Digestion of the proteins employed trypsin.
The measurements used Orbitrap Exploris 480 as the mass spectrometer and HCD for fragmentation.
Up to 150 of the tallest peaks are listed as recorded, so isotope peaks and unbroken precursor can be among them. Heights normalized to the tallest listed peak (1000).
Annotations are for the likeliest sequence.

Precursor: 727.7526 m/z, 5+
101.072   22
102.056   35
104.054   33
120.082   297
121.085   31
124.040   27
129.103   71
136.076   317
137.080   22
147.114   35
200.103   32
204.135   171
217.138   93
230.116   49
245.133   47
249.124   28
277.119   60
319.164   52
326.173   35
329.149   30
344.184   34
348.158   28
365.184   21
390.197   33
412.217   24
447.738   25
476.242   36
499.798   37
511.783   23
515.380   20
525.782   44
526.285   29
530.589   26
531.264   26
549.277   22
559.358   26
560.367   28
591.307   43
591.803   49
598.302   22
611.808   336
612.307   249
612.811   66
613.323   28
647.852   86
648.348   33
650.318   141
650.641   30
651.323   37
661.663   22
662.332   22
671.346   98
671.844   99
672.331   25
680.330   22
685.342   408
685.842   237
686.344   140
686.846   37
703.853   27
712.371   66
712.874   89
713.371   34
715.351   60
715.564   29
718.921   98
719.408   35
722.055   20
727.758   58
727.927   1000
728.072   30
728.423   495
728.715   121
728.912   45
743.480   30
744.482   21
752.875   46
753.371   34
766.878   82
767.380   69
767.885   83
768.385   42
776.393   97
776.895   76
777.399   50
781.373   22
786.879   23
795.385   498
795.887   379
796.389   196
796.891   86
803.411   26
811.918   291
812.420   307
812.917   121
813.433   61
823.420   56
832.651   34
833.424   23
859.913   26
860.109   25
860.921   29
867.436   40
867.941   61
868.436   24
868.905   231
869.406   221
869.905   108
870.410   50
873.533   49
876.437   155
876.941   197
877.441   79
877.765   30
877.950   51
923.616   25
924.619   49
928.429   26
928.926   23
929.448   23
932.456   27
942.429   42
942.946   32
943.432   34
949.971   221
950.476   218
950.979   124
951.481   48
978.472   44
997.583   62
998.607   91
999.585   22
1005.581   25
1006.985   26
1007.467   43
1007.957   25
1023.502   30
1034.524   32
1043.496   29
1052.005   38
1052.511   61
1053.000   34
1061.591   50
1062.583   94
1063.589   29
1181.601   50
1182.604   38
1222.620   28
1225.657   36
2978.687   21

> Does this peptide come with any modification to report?
Yes. Mods: oxidation on M16.

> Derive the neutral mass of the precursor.
The expression (m/z − 1.00728) × 5 evaluates to 3633.727 Da.

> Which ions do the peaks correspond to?
y1 147.114
y2 204.135
y3 319.164
y4 390.197
y6 650.318
y9 1034.524
y10 1181.601
y10^2 591.307
y11^2 647.852
y12^2 712.371
y13^2 776.393
y14^2 811.918
y15^2 876.437
y16^2 949.971
y17^2 1023.502
y18^2 1052.005
b2 245.133
b7 823.420
b7^2 412.217
b8^2 447.738
b9^2 476.242
b10^2 525.782
b12 1222.620
b12^2 611.808
b13^2 685.342
b14^2 766.878
b15^2 795.385
b15^3 530.589
b16^2 868.905
b17^2 942.429
y1-H2O 129.103
y12-NH3^2 703.853
y13-NH3^2 767.885
y14-NH3^2 803.411
y15-H2O^2 867.436
y15-NH3^2 867.941
y18-NH3^2 1043.496
b15-NH3^2 786.879
b16-H2O^2 859.913
a2 217.138
int AQ 200.103
int FE-CO 249.124
int FE 277.119
int EAQ 329.149
int FEA 348.158
imm. Q 101.072
imm. E 102.056
imm. M 104.054
imm. F 120.082
imm. Y 136.076
imm. F M+1 121.085
imm. Y M+1 137.080
b10^2 M+1 526.285
y10^2 M+1 591.803
b12^2 M+1 612.307
b12^2 M+2 612.811
y11^2 M+1 648.348
y6 M+1 651.323
b13^2 M+1 685.842
b13^2 M+2 686.344
b13^2 M+3 686.846
y12^2 M+1 712.874
y12^2 M+2 713.371
b14^2 M+1 767.380
y13-NH3^2 M+1 768.385
y13^2 M+1 776.895
y13^2 M+2 777.399
b15^2 M+1 795.887
b15^2 M+2 796.389
b15^2 M+3 796.891
y14^2 M+1 812.420
y14^2 M+2 812.917
y15-NH3^2 M+1 868.436
b16^2 M+1 869.406
b16^2 M+2 869.905
b16^2 M+3 870.410
y15^2 M+1 876.941
y15^2 M+2 877.441
y15^2 M+3 877.950
y16^2 M+1 950.476
y16^2 M+2 950.979
y16^2 M+3 951.481
y18^2 M+1 1052.511
y10 M+1 1182.604

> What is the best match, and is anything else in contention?
1. MIIGRDHAGVGDFYGM[+15.9949]FEAQEIFDRIPYADGK	0.99